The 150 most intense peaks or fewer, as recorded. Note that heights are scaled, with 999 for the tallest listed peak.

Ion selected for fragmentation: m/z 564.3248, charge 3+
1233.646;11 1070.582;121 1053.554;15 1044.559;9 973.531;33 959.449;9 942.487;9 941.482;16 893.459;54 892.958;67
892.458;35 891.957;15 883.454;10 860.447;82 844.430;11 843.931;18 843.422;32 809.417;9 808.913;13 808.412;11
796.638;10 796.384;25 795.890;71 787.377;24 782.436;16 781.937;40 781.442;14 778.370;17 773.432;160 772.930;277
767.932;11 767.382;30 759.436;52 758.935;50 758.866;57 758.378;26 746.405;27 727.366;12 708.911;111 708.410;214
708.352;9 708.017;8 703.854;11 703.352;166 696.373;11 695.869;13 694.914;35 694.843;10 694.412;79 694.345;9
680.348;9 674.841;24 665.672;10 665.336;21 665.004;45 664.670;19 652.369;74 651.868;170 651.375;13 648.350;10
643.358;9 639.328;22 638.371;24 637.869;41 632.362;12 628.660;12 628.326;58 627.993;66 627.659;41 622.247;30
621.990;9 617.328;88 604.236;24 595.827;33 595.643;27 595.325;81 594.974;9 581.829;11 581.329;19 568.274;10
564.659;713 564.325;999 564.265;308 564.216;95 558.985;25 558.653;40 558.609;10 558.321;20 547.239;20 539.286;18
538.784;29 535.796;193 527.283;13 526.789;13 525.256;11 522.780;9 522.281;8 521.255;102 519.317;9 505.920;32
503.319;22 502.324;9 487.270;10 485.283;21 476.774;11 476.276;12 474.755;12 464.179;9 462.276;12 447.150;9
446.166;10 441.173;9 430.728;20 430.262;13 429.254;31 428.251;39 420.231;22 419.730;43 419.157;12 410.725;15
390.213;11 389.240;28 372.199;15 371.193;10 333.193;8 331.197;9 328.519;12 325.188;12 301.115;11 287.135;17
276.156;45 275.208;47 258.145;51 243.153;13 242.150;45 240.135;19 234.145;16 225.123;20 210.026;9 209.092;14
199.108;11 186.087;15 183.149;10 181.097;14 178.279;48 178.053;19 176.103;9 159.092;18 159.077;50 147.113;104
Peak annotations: 147.11 y1; 258.15 y2-H2O; 276.16 y2; 372.20 b3; 389.24 y3; 474.76 b8^2+; 485.28 b4; 502.32 y4; 538.78 b9^2+; 539.29 b9^2+ isotope; 558.32 parent-H2O^3+; 558.65 parent-NH3^3+; 558.99 parent-NH3^3+ isotope; 564.33 parent^3+; 564.66 parent^3+ isotope; 595.33 b10^2+; 595.83 b10^2+ isotope; 643.36 b11-NH3^2+; 648.35 b5; 651.87 b11^2+; 652.37 b11^2+ isotope; 708.41 b12^2+; 708.91 b12^2+ isotope; 758.94 y13-H2O^2+; 759.44 y13-H2O^2+ isotope; 767.93 y13^2+; 772.93 b13^2+; 773.43 b13^2+ isotope
ID: RSQIYGSRQIILEK (99%)
Modifications: none | Precursor mass error: -0.0 ppm | Bonds covered: 10 of 13 | Observed mass: 1689.953 Da | Stretches of unproven order: S2-Q3, G6-R8

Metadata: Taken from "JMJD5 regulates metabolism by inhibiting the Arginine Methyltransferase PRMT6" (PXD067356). Species listed for the study: Homo sapiens and Mus musculus. Sample details: genotype: JMJD5 wild type. Protease for the digest: trypsin. Data were collected with HCD fragmentation on Orbitrap Fusion Lumos.